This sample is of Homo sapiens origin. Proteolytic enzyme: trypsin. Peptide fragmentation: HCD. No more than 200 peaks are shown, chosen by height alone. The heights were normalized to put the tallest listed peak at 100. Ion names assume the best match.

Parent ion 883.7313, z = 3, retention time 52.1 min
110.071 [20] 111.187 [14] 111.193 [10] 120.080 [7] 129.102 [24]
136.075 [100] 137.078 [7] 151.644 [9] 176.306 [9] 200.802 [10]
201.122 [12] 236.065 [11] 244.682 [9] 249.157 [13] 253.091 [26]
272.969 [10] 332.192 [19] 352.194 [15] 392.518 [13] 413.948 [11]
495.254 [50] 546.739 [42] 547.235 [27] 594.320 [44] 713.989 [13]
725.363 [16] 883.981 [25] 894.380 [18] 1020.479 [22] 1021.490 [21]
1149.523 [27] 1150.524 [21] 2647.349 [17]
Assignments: y3 at 332.192, y4 at 495.254, y5 at 594.320, y6 at 725.363, y9 at 1020.479, y10 at 1149.523, b16^2 at 894.380, y1-H2O at 129.102, int. DH at 253.091, imm. H at 110.071, imm. Y at 136.075, imm. Y+i at 137.078, y9+i at 1021.490, y10+i at 1150.524
Likeliest peptide: (ac)-GDHTTGVGYYMYIEASHMVYGQK (prob. 0.90)
Modifications: acetylation on the N-terminus
Mass error: +1.7 ppm
Bond coverage: 7 of 22
Protein: MAM domain-containing protein 2 (MAMDC2, Q7Z304)
Location: 544-566
Protein's organism: Homo sapiens
Order taken from the database: G1-I13, A15-S16, G21-K23